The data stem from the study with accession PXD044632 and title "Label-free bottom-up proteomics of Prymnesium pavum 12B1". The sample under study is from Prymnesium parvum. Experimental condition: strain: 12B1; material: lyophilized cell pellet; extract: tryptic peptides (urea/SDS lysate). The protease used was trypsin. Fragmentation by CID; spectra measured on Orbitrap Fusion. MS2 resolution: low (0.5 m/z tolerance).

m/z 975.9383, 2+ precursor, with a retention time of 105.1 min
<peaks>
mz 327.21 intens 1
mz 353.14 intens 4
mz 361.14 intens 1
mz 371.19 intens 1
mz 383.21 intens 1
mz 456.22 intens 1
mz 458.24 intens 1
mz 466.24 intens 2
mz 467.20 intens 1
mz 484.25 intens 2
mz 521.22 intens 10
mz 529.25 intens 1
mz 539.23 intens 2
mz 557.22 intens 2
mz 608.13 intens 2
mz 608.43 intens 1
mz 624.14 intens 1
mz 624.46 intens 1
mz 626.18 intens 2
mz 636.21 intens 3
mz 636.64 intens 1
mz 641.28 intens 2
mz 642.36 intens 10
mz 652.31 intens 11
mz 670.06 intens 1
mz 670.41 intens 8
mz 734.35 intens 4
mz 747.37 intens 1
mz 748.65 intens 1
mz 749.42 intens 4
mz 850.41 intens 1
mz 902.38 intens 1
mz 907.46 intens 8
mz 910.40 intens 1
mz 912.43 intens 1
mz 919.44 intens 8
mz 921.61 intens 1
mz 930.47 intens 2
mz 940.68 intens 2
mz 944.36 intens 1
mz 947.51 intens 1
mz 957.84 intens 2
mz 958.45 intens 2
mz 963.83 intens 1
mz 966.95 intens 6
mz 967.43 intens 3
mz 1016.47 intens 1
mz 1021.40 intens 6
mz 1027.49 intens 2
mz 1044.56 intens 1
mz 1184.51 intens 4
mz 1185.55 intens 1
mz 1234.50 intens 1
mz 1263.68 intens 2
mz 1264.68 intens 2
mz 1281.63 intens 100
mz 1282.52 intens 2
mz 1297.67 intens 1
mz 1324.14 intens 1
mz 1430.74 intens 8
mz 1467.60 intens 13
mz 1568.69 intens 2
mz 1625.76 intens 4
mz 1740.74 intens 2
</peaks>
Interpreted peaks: 521.22 y3; 636.21 y4; 907.46 y7; 1021.40 y8; 1281.63 y10; 641.28 y10++; 1467.60 y11; 734.35 y11++; 1568.69 y12; 1625.76 y13; 919.44 y15++; 484.25 b5; 670.41 b6; 1430.74 b13; 652.31 b6-H2O; 642.36 a6; 966.95 parent-H2O++; 1282.52 y10 isotope
Candidate: LPDGTWPYNGTLDC[+57.0215]WR
ID confidence: 0.99
Modifications: carbamidomethylation on C14; Monoisotopic mass: 1949.8730 Da; Precursor mass error: -5.6 ppm; Share of listed intensity explained: 74%; From protein: Mitochondrial carrier protein (AB1Y20_003624, A0AB34J5C6); Protein positions: 280-295; Residues the ladder does not order: P2-D3, P7-Y8, G10-L12, C14-R16